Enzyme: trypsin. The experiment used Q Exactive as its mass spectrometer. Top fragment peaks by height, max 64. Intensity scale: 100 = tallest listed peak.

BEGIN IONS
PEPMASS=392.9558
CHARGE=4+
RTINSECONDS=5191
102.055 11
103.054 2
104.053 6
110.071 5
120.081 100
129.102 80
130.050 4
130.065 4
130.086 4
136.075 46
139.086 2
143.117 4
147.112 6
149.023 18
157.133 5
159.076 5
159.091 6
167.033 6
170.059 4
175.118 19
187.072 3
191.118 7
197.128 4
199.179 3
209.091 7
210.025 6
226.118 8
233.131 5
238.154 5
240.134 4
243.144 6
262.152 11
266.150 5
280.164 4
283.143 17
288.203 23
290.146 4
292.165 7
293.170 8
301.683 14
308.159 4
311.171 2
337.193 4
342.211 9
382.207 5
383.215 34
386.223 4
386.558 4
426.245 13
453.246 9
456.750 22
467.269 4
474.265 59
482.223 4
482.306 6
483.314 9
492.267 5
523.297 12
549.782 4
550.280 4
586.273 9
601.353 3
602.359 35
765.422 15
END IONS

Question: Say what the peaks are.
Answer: 102.06 [imm(E)] | 120.08 [imm(F)] | 136.08 [imm(Y)] | 159.08 [int. DA-CO] | 175.12 [y1] | 187.07 [int. DA] | 226.12 [b2-NH3] | 243.14 [b2] | 288.20 [y2] | 292.17 [int. YK] | 293.17 [y5-NH3^2] | 301.68 [y5^2] | 342.21 [b3] | 383.22 [y6^2] | 453.25 [b4-H2O] | 456.75 [y7^2] | 474.27 [y4] | 492.27 [y8^2] | 549.78 [y9^2] | 550.28 [y9^2 13C] | 602.36 [y5] | 765.42 [y6]

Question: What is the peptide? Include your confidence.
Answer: NKVEDAFYKGELR (secure)

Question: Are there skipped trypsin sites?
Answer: Count: 2. Location: after K2 and K9.

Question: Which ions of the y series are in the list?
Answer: y1, y2, y4, y5, y6, y7, y8 and y9.

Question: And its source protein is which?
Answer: Mitochondrial transcription rescue factor 1 (MTRES1, Q9P0P8, Homo sapiens), residues 157 to 169; it is shared, with other genes numbering 1.